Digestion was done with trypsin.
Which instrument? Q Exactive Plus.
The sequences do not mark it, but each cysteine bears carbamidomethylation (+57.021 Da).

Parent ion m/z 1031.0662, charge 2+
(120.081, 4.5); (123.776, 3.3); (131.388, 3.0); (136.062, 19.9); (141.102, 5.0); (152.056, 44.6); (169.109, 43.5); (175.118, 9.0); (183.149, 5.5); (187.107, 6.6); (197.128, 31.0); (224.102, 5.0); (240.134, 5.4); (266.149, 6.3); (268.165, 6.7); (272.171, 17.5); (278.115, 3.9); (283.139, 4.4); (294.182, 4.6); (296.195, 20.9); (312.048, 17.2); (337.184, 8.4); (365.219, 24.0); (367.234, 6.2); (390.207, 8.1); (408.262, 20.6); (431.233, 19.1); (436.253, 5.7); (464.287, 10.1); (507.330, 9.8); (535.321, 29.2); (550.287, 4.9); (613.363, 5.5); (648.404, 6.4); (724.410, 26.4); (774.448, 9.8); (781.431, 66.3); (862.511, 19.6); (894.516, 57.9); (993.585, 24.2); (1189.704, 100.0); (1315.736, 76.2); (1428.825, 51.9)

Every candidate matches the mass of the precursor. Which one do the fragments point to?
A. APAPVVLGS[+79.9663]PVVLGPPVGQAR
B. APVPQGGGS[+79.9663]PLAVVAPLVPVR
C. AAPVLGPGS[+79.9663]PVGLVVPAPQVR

The answer is APAPVVLGS[+79.9663]PVVLGPPVGQAR, option A. Matched ions (b and y): 12 for A, 3 for B and 2 for C.

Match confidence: 99%
What each peak is: {"y1": 175.118, "y4": 431.233, "y7": 724.410, "y8": 781.431, "y9": 894.516, "y10": 993.585, "y12": 1189.704, "b3": 240.134, "b4": 337.184, "b5": 436.253, "b6": 535.321, "b7": 648.404, "y14-H3PO4": 1315.736, "y15-H3PO4": 1428.825, "y18-H3PO4(2+)": 862.511, "b9-H3PO4": 774.448, "a2": 141.102, "a5": 408.262, "a6": 507.330, "internal PV": 197.128, "internal PAP": 266.149, "internal APV": 268.165, "internal PPV": 294.182, "internal PVV": 296.195, "internal PAPV": 365.219, "internal APVV": 367.234, "internal PAPVV": 464.287}